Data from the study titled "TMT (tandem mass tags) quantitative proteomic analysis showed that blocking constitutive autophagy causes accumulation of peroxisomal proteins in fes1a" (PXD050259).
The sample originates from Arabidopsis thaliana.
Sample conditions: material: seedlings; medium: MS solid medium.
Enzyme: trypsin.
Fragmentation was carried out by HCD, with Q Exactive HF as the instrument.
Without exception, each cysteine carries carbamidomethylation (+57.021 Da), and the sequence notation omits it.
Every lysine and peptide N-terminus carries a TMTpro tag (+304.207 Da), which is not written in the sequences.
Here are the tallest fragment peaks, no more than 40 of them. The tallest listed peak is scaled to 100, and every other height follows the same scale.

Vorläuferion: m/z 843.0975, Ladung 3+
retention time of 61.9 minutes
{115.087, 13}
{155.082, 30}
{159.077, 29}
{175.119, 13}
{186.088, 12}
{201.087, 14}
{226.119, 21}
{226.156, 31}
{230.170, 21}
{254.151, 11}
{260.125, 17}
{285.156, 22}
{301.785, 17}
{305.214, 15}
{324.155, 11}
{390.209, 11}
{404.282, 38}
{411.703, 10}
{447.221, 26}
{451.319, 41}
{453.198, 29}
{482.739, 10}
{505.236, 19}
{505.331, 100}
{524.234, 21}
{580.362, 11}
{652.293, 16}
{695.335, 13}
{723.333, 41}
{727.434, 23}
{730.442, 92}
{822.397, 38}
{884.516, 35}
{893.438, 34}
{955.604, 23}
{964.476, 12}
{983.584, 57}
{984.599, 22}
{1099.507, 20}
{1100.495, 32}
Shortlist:
* VTPQPGVPPEEAGAAVAAESSTGT [0.90]
Calculated monoisotopic mass: 2526.2774 Da
Share of listed intensity explained: 49%
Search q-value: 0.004
Observed mass: 2526.271 Da
Specificity: one end was not made by the enzyme
What each peak is:
155.08: internal PG
159.08: y2-H2O
201.09: internal EA
226.12: internal PQ
254.15: internal PGV
260.13: y3-H2O
305.21: whole tag
324.16: internal PPE
404.28: b1
453.20: internal PPEE
505.33: b2
524.23: internal PPEEA
730.44: b4
884.52: b6
983.58: b7